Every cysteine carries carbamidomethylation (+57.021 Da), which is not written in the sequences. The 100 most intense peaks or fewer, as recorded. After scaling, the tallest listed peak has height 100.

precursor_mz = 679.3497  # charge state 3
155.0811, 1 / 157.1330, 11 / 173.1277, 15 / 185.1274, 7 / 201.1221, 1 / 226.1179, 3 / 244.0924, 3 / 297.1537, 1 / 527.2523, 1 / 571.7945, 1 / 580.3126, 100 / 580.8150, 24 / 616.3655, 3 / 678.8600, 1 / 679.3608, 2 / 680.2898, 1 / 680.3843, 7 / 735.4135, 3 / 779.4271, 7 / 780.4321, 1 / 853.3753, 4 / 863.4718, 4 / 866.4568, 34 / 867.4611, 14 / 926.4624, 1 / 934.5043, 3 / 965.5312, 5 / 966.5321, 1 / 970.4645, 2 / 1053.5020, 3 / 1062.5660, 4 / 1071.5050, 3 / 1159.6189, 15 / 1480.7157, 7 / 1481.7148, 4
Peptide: LANEKPMGETVSYNELLK - 0.90
Modified residues: none
Formula: C89H146N22O30S
Precursor mass error: -1.1 ppm
Share of listed intensity explained: 35%
Bonds covered: 7 of 17
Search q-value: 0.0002
From protein: Sugar ABC transporter, periplasmic sugar-binding protein (PP_2264, Q88KM6)
Location: 555-572
Taxon: Pseudomonas putida
Precursor neutral mass: 2035.027 Da
Marked peaks: a2 = 157.13; b2 = 185.13; b10-H2O++ = 527.25; y5 = 616.37; y6 = 779.43; y6 isotope = 780.43; y7 = 866.46; y7 isotope = 867.46; y16++ = 926.46; y8 = 965.53; y8 isotope = 966.53; b9 = 970.46; b10-H2O = 1053.50; b10 = 1071.51; y13 = 1480.72; y13 isotope = 1481.71

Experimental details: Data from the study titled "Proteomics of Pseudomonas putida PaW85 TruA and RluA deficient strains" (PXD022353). organism=Pseudomonas putida KT2440. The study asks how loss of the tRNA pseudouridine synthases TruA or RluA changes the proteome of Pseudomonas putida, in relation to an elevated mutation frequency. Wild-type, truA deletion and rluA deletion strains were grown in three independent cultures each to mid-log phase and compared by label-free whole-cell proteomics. Conditions of this sample: strain: PaW85 (KT2440 isogenic); material: whole cells; genotype: wild type; medium: M9 glucose + casamino acids; time: mid-log phase. Peptides were produced with trypsin as the protease. The data come from LTQ Orbitrap XL.